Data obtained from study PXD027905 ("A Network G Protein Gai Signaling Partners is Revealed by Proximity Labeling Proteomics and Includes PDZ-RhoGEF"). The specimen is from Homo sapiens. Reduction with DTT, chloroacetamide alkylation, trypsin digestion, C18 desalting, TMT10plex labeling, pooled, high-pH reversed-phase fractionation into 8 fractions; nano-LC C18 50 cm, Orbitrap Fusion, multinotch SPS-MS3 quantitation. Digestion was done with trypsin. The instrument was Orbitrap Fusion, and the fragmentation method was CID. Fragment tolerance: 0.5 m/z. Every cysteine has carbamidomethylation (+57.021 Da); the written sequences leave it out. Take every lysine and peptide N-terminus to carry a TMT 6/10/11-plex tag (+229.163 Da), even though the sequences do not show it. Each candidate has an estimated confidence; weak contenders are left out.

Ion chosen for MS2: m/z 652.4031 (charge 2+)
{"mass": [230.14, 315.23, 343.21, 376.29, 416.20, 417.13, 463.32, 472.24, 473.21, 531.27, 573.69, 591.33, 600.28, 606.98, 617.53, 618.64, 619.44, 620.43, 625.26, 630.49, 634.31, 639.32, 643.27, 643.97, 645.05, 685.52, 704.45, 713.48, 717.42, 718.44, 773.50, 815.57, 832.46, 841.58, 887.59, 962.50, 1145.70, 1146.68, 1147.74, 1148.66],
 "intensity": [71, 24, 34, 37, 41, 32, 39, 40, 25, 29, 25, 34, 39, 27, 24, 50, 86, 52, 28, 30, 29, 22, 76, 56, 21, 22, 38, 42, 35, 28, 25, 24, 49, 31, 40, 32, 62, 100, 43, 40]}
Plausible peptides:
1) LEQIQSK	99%
Modifications: only the fixed ones | Elemental formula: C52[13C]8H104N12[15N]2O17 | Calculated mass: 1302.7913 Da | Intensity explained: 32% | Bonds covered: 6 of 6 | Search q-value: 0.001
Fragment assignments: 376.29 y1 +K | 463.32 y2 +S | 591.33 y3 +Q | 704.45 y4 +I | 832.46 y5 +Q | 343.21 b1 +L | 472.24 b2 +E | 600.28 b3 +Q | 713.48 b4 +I | 841.58 b5 +Q | 315.23 a1 | 685.52 a4 | 643.27 precursor-H2O^2